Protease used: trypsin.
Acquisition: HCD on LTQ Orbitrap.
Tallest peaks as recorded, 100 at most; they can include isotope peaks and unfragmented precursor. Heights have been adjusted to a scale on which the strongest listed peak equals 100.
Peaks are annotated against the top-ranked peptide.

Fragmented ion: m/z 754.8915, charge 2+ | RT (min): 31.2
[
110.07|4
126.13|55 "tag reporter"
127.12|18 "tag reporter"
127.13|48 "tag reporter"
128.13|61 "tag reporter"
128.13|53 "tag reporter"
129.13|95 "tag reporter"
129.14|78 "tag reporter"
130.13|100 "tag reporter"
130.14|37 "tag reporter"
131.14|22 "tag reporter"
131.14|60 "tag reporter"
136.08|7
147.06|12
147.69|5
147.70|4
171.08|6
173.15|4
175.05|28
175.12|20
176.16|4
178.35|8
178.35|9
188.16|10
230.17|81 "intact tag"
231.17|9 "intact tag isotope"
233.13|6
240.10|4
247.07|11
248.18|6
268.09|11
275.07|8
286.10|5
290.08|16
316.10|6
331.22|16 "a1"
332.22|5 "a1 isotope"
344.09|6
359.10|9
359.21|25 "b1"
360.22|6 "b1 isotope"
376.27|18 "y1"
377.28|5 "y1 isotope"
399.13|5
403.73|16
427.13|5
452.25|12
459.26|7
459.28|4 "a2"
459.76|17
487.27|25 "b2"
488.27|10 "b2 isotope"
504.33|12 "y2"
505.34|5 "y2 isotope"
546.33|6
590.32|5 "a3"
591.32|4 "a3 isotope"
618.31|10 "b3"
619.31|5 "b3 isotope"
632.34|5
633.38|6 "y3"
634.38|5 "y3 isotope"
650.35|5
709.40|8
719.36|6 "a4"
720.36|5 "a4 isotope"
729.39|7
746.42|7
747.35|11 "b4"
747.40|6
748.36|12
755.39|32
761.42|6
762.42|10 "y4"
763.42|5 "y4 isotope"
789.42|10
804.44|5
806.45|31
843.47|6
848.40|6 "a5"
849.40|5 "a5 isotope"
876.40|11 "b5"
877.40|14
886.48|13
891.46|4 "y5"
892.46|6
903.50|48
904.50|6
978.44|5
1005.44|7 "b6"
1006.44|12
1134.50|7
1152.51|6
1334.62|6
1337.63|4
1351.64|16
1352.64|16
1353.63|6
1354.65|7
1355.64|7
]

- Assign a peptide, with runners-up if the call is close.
  [TMT6plex]-EQMEEEQK[TMT6plex]
Assignment confidence: probable, 90%
Competing matches: none

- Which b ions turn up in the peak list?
  b1, b2, b3, b4, b5 and b6.

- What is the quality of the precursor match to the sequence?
  Calculated m/z: 754.8870; error: +6.0 ppm.

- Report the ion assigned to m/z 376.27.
  The peak at m/z 376.27 is the ion y1, which here means the last residue (K), charge 1+.

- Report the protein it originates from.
  N-acetylglucosamine-1-phosphotransferase subunits alpha/beta (GNPTAB, Q3T906, Homo sapiens), residues 98 to 105.